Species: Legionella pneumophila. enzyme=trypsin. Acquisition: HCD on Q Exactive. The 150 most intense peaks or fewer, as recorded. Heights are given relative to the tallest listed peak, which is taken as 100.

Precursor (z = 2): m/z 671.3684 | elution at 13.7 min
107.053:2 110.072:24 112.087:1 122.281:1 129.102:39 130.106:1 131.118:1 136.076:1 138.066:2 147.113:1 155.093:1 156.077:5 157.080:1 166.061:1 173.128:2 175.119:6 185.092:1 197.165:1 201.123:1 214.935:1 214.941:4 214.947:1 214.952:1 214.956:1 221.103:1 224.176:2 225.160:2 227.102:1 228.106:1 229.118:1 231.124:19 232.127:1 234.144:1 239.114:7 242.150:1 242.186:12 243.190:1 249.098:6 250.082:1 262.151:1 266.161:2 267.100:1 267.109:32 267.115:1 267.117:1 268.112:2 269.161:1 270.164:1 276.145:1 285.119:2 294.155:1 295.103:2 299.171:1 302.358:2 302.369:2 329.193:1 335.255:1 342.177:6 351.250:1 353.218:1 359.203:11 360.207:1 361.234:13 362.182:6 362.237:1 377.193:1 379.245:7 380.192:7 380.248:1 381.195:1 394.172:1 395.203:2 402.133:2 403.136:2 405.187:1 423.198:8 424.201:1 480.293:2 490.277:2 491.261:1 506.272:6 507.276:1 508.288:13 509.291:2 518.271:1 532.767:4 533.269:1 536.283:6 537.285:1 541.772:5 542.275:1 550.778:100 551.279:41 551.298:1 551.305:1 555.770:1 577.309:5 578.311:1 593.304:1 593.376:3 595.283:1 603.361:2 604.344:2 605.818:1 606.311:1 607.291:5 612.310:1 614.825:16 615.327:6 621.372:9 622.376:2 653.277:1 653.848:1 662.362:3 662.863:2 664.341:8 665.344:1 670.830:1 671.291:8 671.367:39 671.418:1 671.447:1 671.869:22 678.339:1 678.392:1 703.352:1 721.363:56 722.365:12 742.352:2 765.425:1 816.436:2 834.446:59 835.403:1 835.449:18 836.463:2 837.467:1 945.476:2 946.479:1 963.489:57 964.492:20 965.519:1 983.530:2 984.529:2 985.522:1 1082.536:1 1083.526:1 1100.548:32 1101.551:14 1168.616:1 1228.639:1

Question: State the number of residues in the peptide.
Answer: 12 amino acid residues.

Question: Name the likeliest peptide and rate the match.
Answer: IKHEIGSAFPSR
Reliability: almost certain, 99%
Next best: none in contention

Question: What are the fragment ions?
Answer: 175.119 = y1 +R, 262.151 = y2 +S, 359.203 = y3 +P, 506.272 = y4 +F, 577.309 = y5 +A, 664.341 = y6 +S, 721.363 = y7 +G, 834.446 = y8 +I, 963.489 = y9 +E, 1100.548 = y10 +H, 550.778 = y10^2+, 1228.639 = y11 +K, 614.825 = y11^2+, 242.186 = b2 +IK, 379.245 = b3 +H, 508.288 = b4 +E, 621.372 = b5 +I, 678.392 = b6 +G, 765.425 = b7 +S, 836.463 = b8 +A, 983.530 = b9 +F, 342.177 = y3-NH3, 703.352 = y7-H2O, 816.436 = y8-H2O, 945.476 = y9-H2O, 1082.536 = y10-H2O, 1083.526 = y10-NH3, 541.772 = y10-H2O^2+, 605.818 = y11-H2O^2+, 606.311 = y11-NH3^2+, 224.176 = b2-H2O, 225.160 = b2-NH3, 361.234 = b3-H2O, 490.277 = b4-H2O, 491.261 = b4-NH3, 603.361 = b5-H2O, 604.344 = b5-NH3, 965.519 = b9-H2O, 351.250 = a3, 480.293 = a4, 593.376 = a5, 662.362 = parent-H2O^2+, 671.367 = parent^2+, 185.092 = int PS, 239.114 = int HE-CO, 249.098 = int HE-H2O, 266.161 = int KH, 267.109 = int HE, 362.182 = int HEI-H2O, 377.193 = int KHE-H2O, 380.192 = int HEI, 395.203 = int KHE, 110.072 = immonium H, 112.087 = immonium R-NH3, 243.190 = b2 13C, 268.112 = int HE 13C, 360.207 = y3 13C, 362.237 = b3-H2O 13C, 380.248 = b3 13C, 381.195 = int HEI 13C, 507.276 = y4 13C, 509.291 = b4 13C, 542.275 = y10-H2O^2+ 13C, 551.279 = y10^2+ 13C, 578.311 = y5 13C, 615.327 = y11^2+ 13C, 622.376 = b5 13C, 662.863 = parent-H2O^2+ 13C, 665.344 = y6 13C, 671.869 = parent^2+ 13C, 722.365 = y7 13C, 835.449 = y8 13C, 837.467 = b8 13C, 946.479 = y9-H2O 13C, 964.492 = y9 13C, 984.529 = b9 13C, 1101.551 = y10 13C

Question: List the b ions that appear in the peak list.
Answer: b2, b3, b4, b5, b6, b7, b8 and b9.

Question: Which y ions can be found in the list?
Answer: y1, y2, y3, y4, y5, y6, y7, y8, y9, y10 and y11.

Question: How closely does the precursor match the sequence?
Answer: +1.6 ppm, based on a calculated m/z of 671.3673.

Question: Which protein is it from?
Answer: Cell shape-determining protein MreB (mreB_1, A0A0C9N220), residues 216 to 227.